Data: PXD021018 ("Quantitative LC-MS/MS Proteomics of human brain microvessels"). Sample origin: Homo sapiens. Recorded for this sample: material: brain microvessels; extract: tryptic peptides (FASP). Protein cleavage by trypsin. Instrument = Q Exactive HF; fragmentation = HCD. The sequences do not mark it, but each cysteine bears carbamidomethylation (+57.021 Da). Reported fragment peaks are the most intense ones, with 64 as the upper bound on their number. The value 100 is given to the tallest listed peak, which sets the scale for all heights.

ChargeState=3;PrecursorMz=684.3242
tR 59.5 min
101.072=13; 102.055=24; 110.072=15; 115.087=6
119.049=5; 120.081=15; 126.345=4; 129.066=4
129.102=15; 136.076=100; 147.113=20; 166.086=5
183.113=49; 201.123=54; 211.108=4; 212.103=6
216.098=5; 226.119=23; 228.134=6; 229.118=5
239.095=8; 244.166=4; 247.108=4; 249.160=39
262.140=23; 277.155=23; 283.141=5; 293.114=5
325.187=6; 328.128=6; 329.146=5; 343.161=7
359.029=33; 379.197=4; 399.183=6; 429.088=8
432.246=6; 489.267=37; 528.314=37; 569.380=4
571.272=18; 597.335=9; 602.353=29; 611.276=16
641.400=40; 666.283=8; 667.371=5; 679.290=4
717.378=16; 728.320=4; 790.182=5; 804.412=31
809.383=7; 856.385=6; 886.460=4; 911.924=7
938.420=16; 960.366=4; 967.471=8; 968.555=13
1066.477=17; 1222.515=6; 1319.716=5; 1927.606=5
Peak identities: 136.076 = imm. Y, 201.123 = a2, 489.267 = y5, 804.412 = y8, 602.353 = y6, 102.055 = a1, 262.140 = y2, 147.113 = y1, 1066.477 = b9-H2O, 611.276 = b5-H2O, 938.420 = b8-H2O, 717.378 = y7, 129.102 = y1-H2O, 101.072 = imm. Q, 967.471 = y9, 809.383 = b7-H2O, 343.161 = int. DIGG, 911.924 = y16++, 432.246 = y4, 228.134 = int. IGG, 229.118 = b2, 211.108 = b2-H2O
Ranking:
#1 EVDERPTEQYSDIGGLDK [high, 99%]
PTMs: none
Chemical formula: C86H135N23O35
Theoretical neutral mass: 2049.9491 Da
Mass error: +0.8 ppm
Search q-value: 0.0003
Protein match: 26S proteasome regulatory subunit 6A (PSMC3, P17980)
Location: 176-193
Measured neutral mass: 2049.951 Da
Peptide ends: one end was not made by the enzyme